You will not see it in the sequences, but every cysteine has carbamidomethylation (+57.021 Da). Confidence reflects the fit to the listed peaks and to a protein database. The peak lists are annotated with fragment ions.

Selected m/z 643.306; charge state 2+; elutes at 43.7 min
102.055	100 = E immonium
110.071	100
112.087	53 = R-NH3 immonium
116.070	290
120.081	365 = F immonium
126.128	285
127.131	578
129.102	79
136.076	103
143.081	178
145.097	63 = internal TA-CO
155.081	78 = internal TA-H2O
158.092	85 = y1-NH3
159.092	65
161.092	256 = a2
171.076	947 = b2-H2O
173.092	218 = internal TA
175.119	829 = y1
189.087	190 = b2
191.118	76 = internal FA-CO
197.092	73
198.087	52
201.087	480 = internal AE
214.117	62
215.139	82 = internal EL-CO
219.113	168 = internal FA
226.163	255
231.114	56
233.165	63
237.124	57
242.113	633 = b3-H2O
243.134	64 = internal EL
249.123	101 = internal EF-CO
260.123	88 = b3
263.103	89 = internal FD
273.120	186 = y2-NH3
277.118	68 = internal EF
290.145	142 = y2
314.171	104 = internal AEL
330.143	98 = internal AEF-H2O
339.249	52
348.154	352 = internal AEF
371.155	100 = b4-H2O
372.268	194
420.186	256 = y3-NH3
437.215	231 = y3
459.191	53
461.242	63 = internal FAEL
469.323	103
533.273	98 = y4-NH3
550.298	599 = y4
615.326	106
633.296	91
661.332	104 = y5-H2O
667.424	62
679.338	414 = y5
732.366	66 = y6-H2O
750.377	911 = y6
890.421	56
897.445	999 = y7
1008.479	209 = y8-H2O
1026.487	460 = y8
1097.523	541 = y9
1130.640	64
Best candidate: STAEFAELFDR, confident, 99%
Monoisotopic mass: 1284.5986 Da
Matched intensity: 78%
From protein: O-methyltransferase family 2 (KCV87_04075, A0A1U9Y7P9)
Location: 308-318
Species: Actinosynnema pretiosum
Residues the ladder does not order: S1-T2

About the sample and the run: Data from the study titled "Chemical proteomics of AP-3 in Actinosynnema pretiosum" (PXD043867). Taxon: Actinosynnema pretiosum. Sample conditions: strain: ATCC 31280; material: mycelium cell lysate; genotype: wild type; extract: photoaffinity probe pull-down, streptavidin enrichment; tmt mix: dead-YNE control probe (126) and QG-YNE AP-3 probe (127). Protease used: trypsin. Mass spectrometer: Orbitrap Fusion Lumos. Fragmentation method: HCD.